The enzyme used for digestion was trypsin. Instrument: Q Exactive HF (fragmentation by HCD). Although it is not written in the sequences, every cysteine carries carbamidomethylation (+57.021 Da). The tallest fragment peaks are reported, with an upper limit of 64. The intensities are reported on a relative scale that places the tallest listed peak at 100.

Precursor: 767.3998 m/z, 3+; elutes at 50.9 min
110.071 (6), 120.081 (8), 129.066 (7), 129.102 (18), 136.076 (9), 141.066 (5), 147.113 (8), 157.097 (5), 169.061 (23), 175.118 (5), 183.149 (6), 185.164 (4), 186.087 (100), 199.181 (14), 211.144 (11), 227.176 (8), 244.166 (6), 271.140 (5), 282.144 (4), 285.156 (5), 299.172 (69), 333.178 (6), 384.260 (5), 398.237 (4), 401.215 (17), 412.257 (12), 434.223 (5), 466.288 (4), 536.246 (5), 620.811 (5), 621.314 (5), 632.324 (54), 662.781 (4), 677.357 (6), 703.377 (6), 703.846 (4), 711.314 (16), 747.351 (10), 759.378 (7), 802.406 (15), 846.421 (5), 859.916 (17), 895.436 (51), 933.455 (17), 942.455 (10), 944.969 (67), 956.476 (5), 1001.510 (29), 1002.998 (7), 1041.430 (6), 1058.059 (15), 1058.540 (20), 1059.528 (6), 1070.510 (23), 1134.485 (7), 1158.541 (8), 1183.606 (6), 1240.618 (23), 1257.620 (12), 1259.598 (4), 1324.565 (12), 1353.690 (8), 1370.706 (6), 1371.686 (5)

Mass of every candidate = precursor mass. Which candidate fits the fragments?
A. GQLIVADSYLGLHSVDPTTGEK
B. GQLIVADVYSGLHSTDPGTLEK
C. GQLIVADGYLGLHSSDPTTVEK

The answer is A. Series b and y, matched ions: 22 for A, 14 for B and 10 for C.

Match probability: 0.99
Peak labels: b2 186.087, b3 299.172, y18(2+) 944.969, y6 632.324, y17(2+) 895.436, y19(2+) 1001.510, y10 1070.510, b2-17 169.061, y12 1240.618, y1-18 129.102, y9 933.455, y16(2+) 859.916, y20(2+) 1058.059, y15(2+) 802.406, LI-28 internal 199.181, b4 412.257, y7 747.351, immonium Y 136.076, LI internal 227.176, y13 1353.690, y1 147.113, immonium H 110.071, y3 333.178, y13(2+) 677.357, y11 1183.606, y12(2+) iso1 621.314, y4 434.223, a4 384.260, y8 846.421, y12(2+) 620.811, b3-17 282.144